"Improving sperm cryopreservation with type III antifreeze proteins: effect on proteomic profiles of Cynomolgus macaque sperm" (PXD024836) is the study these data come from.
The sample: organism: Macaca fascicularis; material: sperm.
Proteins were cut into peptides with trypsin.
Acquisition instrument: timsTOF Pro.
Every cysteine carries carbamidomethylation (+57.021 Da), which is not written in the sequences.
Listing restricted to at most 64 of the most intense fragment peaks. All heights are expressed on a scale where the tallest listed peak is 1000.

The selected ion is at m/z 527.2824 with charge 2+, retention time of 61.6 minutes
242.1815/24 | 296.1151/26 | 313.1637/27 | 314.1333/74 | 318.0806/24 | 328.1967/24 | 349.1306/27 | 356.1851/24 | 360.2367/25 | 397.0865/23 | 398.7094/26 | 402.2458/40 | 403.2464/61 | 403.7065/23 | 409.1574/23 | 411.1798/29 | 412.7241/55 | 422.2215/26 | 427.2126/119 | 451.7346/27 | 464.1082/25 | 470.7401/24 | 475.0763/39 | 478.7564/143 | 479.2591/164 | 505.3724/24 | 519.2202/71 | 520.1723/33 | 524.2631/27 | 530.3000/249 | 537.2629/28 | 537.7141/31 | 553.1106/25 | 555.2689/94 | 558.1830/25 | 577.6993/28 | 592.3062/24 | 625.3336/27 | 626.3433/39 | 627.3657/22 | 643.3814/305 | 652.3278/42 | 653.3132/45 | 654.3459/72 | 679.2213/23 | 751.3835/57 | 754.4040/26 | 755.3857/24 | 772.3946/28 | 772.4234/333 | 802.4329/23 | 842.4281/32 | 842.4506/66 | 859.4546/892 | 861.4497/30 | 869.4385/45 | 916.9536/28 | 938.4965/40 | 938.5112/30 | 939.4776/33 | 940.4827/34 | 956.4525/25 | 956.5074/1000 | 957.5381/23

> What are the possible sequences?
- PPSELQVQR - 0.99

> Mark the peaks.
402.2458 is y3 | 530.3000 is y4 | 643.3814 is y5 | 772.4234 is y6 | 859.4546 is y7 | 956.5074 is y8 | 478.7564 is y8(2+) | 411.1798 is b4 | 524.2631 is b5 | 652.3278 is b6 | 751.3835 is b7 | 842.4281 is y7-17 | 938.4965 is y8-18 | 939.4776 is y8-17 | 314.1333 is int. PSE | 427.2126 is int. PSEL | 555.2689 is int. PSELQ | 479.2591 is y8(2+) iso1 | 940.4827 is y8-17 iso1

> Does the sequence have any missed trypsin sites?
None were missed.

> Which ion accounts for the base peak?
m/z 956.5074 is labelled y8, which refers to the last 8 residues (PSELQVQR), charge 1+.

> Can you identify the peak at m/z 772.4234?
The signal at m/z 772.4234 is annotated y6: the last 6 residues (ELQVQR), charge 1+.